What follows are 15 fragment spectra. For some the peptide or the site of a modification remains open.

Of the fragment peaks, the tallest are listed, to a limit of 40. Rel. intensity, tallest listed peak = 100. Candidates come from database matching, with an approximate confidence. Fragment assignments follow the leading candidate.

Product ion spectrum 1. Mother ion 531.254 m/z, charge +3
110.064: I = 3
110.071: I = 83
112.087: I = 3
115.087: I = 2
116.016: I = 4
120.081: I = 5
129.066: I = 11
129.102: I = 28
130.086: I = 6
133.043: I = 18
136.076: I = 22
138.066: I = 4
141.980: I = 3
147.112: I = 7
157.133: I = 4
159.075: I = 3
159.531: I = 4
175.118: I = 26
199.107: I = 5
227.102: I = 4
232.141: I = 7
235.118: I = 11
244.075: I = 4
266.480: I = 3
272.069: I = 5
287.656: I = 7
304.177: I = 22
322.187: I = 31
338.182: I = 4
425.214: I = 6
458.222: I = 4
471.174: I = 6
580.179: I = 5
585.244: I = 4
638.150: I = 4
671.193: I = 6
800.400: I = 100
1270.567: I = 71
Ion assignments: y7+ (800.400), imm(H) (110.071), y11+ (1270.567), b3+ (322.187), y1+ (175.118), b3-H2O+ (304.177), HP internal (235.118), y5++ (287.656), y2+ (232.141), PEED internal (471.174), PE-CO internal (199.107), PE internal (227.102), a2+ (157.133), imm(R-NH3) (112.087)
Peptide: ALHPEEDPEGRQ[+0.9840]GR 80%

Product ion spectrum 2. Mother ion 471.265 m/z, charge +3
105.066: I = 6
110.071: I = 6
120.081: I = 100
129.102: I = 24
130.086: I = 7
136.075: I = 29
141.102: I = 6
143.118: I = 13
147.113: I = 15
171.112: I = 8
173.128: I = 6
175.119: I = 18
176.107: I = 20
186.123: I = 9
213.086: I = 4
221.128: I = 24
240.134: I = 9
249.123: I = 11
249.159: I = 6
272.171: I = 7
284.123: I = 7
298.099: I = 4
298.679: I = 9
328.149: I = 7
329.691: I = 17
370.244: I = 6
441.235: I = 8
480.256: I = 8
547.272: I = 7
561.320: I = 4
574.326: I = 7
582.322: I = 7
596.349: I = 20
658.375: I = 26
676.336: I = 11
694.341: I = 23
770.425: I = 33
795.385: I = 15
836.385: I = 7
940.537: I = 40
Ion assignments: b2-H2O++ (120.081), y6+ (658.375), y1-H2O+ (129.102), y6++ (329.691), y1+ (147.113), b2-NH3+ (240.134), PTEL internal (441.235), PDA internal (284.123), PTE internal (328.149), y1-NH3+ (130.086), b5+ (582.322), b3+ (370.244), y5+ (561.320)
Peptide: [+57.0215]-AKLPDATPTELAK 35%; AK[+57.0215]LPDATPTELAK 5%

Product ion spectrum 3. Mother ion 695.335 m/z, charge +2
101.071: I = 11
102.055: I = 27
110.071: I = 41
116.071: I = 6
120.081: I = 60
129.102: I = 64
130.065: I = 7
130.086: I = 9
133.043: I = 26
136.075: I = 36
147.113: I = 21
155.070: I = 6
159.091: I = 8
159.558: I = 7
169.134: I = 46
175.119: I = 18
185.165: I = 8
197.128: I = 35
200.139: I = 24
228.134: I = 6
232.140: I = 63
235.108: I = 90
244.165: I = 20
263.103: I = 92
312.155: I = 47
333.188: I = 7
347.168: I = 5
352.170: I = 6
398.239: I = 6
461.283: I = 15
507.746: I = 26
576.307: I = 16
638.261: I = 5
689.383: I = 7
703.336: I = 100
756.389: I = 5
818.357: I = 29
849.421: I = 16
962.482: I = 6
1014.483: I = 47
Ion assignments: y7+ (703.336), b2+ (263.103), a2+ (235.108), y2+ (232.140), imm(F) (120.081), PVD internal (312.155), y10+ (1014.483), PV-CO internal (169.134), PV internal (197.128), y8+ (818.357), y10++ (507.746), y1+ (175.119), y7++ (352.170), y3+ (347.168)
Peptide: DFLPVDPATSN[+0.9840]GR 99%
Modifications: deamidation on N11
Cleavages seen: 7 of 12
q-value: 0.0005
From protein: Receptor-type tyrosine-protein phosphatase F (PTPRF, P10586)

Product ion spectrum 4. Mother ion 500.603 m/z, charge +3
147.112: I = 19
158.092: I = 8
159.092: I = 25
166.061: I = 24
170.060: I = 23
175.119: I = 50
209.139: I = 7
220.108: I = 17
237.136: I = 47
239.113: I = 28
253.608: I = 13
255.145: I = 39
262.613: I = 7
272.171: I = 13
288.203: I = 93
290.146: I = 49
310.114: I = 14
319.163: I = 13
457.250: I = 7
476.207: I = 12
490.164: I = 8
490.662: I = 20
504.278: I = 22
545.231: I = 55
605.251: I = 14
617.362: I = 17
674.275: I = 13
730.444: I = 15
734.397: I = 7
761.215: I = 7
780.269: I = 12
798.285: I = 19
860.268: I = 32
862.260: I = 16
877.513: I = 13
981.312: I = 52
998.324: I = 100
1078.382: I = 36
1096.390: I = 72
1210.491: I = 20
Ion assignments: y4+ (504.278), y1+ (147.112), y5+ (617.362), y6+ (730.444), b5-H2O++ (253.608), y7+ (877.513), y3+ (319.163), a2+ (158.092), b5++ (262.613)
Peptide: QGHNSVFLIK[+57.0215]GDK 30%; QGHNSVFLIKGD[+57.0215]K 5%

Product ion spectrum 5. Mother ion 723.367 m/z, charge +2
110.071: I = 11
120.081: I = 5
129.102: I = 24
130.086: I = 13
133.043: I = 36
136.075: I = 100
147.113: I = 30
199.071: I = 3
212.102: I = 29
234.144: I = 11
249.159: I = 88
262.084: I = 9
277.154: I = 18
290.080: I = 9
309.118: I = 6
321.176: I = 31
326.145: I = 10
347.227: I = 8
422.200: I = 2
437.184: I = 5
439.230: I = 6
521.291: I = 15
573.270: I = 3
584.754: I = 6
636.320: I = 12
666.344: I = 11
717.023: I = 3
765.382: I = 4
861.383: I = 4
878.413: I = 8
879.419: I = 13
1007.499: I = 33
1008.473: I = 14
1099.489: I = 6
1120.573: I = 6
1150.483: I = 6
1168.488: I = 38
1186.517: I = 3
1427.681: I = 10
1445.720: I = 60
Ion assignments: p+ (1445.720), y9+ (1007.499), y1+ (147.113), b2+ (212.102), y1-H2O+ (129.102), y1-NH3+ (130.086), y12++ (666.344), b3+ (326.145), y3+ (347.227), b10+ (1099.489), b3-NH3+ (309.118), y10+ (1120.573), b4+ (439.230), b11+ (1186.517), b4-NH3+ (422.200)
Peptide: NPNLPPETVDSLK, carrying a sodium ion in place of a proton (+21.982 Da) at an undetermined site 90%
From protein: Apolipoprotein D (APOD, P05090)

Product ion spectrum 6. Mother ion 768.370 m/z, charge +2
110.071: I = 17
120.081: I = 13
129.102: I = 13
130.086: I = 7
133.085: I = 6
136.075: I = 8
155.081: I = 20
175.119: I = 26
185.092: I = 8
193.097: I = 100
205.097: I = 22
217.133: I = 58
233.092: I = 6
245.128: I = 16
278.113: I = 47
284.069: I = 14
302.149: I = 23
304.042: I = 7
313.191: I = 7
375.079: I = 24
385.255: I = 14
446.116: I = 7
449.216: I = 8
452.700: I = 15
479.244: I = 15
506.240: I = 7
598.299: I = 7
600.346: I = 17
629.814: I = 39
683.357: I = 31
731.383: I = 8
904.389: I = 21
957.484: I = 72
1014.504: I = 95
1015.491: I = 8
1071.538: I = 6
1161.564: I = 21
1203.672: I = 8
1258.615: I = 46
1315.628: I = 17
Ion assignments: no assignments
Peptide: no confident match

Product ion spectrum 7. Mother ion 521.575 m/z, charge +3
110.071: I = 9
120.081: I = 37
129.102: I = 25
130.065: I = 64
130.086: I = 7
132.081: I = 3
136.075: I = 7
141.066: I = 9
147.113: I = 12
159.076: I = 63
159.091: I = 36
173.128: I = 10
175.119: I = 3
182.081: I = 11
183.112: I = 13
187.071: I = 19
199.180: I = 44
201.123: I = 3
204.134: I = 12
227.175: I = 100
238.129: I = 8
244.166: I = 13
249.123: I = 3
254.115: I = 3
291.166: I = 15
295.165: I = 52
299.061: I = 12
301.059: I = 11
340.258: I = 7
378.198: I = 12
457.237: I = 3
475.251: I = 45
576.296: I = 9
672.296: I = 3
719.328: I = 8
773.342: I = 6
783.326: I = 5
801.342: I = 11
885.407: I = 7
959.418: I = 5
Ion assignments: no assignments
Peptide: none found

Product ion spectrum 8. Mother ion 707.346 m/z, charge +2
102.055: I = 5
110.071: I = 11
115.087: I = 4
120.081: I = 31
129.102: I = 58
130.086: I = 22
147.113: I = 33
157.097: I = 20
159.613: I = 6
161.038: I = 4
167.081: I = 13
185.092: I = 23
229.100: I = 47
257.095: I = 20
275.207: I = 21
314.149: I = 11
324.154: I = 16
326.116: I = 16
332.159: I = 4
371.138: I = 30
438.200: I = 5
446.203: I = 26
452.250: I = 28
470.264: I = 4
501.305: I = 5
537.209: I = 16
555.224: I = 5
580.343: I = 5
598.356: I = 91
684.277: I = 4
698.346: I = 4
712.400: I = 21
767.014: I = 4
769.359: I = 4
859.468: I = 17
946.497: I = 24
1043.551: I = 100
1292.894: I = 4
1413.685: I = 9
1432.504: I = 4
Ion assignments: y9+ (1043.551), y5+ (598.356), y1-H2O+ (129.102), a2+ (229.100), y1+ (147.113), imm(F) (120.081), b3+ (371.138), PPEK internal (452.250), NPSF internal (446.203), y8+ (946.497), PS internal (185.092), y1-NH3+ (130.086), y2+ (275.207), y6+ (712.400), PS-CO internal (157.097), b2+ (257.095), y7+ (859.468), PPE internal (324.154), b5-H2O+ (537.209), PS-H2O internal (167.081), PSF-H2O internal (314.149), p+ (1413.685), imm(E) (102.055), b5+ (555.224), y4+ (501.305), y5-H2O+ (580.343), NPPE internal (438.200), b6-H2O+ (684.277), PSF internal (332.159), p-H2O++ (698.346)
Peptide: C[+39.9949]LNPSFNPPEKK 75%

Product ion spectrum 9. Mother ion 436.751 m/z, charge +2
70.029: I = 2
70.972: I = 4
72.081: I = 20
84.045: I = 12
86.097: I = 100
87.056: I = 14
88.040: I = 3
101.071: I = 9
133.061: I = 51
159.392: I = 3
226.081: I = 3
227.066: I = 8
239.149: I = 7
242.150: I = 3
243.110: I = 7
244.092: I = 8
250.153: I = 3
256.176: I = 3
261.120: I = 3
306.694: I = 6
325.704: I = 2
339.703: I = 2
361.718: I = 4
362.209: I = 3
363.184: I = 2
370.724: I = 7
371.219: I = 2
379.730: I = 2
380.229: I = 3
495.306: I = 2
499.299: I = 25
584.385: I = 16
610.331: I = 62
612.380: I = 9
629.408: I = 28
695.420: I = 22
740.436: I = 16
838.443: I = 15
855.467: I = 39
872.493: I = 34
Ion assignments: no assignments
Peptide: unassigned

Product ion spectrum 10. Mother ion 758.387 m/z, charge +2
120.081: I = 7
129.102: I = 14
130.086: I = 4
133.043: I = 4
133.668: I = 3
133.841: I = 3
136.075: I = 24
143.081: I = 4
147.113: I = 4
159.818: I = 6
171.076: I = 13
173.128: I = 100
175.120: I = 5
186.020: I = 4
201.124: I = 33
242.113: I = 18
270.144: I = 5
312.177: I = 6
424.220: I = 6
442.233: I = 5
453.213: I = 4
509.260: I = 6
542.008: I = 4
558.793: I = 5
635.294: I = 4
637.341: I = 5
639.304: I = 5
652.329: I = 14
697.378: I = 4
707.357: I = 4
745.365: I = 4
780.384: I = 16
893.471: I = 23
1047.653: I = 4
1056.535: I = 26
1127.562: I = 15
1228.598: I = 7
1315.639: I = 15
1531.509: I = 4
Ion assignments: a2+ (173.128), b2+ (201.124), y8+ (1056.535), imm(Y) (136.075), y7+ (893.471), y6+ (780.384), y9+ (1127.562), y11+ (1315.639), y1-H2O+ (129.102), y5+ (652.329), y10+ (1228.598), b5-H2O+ (442.233), b3-H2O+ (270.144), y1+ (147.113), y5-NH3+ (635.294), y1-NH3+ (130.086)
Peptide: SISTAYLQW[+31.9898]SSLK 85%
Modifications: dioxidation on W9
Cleavages seen: 8 of 12
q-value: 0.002

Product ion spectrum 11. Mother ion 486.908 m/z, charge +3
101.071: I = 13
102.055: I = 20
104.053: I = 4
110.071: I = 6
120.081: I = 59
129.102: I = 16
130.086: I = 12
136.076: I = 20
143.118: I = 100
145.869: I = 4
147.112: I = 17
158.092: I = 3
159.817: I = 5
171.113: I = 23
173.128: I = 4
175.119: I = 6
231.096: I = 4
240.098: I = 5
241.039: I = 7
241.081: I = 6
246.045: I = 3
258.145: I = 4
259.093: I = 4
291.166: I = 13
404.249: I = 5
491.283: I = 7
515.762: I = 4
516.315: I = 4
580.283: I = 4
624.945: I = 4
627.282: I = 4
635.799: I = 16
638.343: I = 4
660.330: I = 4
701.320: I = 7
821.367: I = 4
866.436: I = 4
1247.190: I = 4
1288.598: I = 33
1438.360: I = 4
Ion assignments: a2+ (143.118), imm(F) (120.081), y11+ (1288.598), b2+ (171.113), imm(E) (102.055), y1+ (147.112), y11-H2O++ (635.799), y1-H2O+ (129.102), imm(Q) (101.071), y3+ (291.166), y1-NH3+ (130.086), y5+ (491.283), EE-H2O internal (241.081), y4+ (404.249), y6+ (638.343), y10++ (580.283), SLG internal (258.145), y9++ (515.762), EE internal (259.093), EE-CO internal (231.096), b7+ (821.367)
Peptide: GLEEELQFSLGSK with a sodium ion in place of a proton (+21.982 Da); the site is not settled 90%

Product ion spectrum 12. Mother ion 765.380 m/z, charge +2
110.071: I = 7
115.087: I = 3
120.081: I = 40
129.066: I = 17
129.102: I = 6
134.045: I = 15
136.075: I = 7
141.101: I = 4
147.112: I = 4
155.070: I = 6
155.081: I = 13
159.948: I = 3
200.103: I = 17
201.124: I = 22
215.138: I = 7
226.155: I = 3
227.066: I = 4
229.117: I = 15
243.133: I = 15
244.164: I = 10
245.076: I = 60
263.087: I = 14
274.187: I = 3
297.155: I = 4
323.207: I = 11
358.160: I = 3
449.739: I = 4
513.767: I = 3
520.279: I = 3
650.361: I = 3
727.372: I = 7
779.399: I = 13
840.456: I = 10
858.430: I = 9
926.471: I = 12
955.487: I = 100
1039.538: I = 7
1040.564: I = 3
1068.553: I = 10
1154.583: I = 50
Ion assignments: y2-H2O+ (245.076), b11+ (1154.583), imm(F) (120.081), LD-CO internal (201.124), b3+ (200.103), b2+ (129.066), LD internal (229.117), IE internal (243.133), y1+ (134.045), y2+ (263.087), b8+ (779.399), b9+ (926.471), PPK internal (323.207), IE-CO internal (215.138), PPKQEF internal (727.372), b4+ (297.155), PK internal (226.155), b10++ (520.279), y3-H2O+ (358.160), b7+ (650.361)
Peptide: GAAPPKQEFLDIED 99%
Modifications: none
Cleavages seen: 10 of 13
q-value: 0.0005
From protein: Metalloproteinase inhibitor 2 (TIMP2, P16035)
Peptide ends: one end was not made by the enzyme

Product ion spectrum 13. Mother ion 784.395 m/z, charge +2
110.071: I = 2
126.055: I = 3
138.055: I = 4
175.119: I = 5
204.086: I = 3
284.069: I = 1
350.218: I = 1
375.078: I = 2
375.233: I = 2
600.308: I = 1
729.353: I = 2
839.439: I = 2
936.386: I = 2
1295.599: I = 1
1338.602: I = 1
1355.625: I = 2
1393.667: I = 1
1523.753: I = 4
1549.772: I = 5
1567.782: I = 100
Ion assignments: p+ (1567.782), y1+ (175.119), imm(H) (110.071), y11+ (1355.625), y7+ (839.439), b6+ (729.353), y3+ (375.233), b3+ (350.218), y11-NH3+ (1338.602), b5+ (600.308), b12+ (1393.667)
Peptide: LVHVEEPHTETVR plus a sodium ion in place of a proton (+21.982 Da), site not determined 40%

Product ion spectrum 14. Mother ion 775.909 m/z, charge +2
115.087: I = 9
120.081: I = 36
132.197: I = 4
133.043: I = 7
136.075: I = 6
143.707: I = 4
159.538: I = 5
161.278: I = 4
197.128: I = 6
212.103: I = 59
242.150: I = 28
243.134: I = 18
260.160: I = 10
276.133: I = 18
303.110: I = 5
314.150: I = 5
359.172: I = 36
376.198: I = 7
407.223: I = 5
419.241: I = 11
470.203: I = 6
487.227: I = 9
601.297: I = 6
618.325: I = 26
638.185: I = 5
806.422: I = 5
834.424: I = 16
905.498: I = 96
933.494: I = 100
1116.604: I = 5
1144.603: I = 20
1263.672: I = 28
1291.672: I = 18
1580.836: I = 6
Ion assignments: b9+ (933.494), a9+ (905.498), PN internal (212.103), PNF internal (359.172), imm(F) (120.081), y2-H2O+ (242.150), y5+ (618.325), b11+ (1144.603), b12+ (1291.672), y2-NH3+ (243.134), FQ internal (276.133), b8+ (834.424), b3+ (419.241), y2+ (260.160), PNFQ internal (487.227), imm(Y) (136.075), VP internal (197.128), y5-NH3+ (601.297), y3+ (407.223)
Peptide: YVRPGGGFVPNFQL 90%
Modifications: none
Cleavages seen: 5 of 13
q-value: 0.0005
From protein: Glutathione peroxidase 3 (GPX3, P22352)
Peptide ends: one end was not made by the enzyme

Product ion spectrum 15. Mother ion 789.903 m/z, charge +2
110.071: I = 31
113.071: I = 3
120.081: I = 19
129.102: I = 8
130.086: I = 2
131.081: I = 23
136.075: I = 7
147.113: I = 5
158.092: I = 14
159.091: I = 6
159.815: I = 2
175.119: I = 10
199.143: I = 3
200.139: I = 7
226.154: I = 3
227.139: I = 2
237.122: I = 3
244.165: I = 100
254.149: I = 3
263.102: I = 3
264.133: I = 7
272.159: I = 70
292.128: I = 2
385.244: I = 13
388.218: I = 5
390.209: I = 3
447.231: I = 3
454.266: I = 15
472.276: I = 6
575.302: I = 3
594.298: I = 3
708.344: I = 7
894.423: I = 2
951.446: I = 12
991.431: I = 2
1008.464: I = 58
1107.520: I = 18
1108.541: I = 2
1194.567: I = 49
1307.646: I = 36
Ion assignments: a2+ (244.165), b2+ (272.159), y9+ (1008.464), y11+ (1194.567), y12+ (1307.646), a1+ (131.081), imm(F) (120.081), y10+ (1107.520), b4-H2O+ (454.266), y1-NH3+ (158.092), b3+ (385.244), y8+ (951.446), y1+ (175.119), y6+ (708.344), imm(W) (159.091), b4+ (472.276), y4+ (447.231), y3+ (390.209), b2-H2O+ (254.149), y5+ (594.298), FGS internal (292.128), y9-NH3+ (991.431), y7+ (894.423)
Peptide: [+57.0215]-TLLSVGGWNFGSQR 60%

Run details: The origin of the sample is Homo sapiens. Protease used: trypsin. Acquired on Q Exactive. Processing: isotope clusters collapsed and converted to charge 1; other peaks left as measured.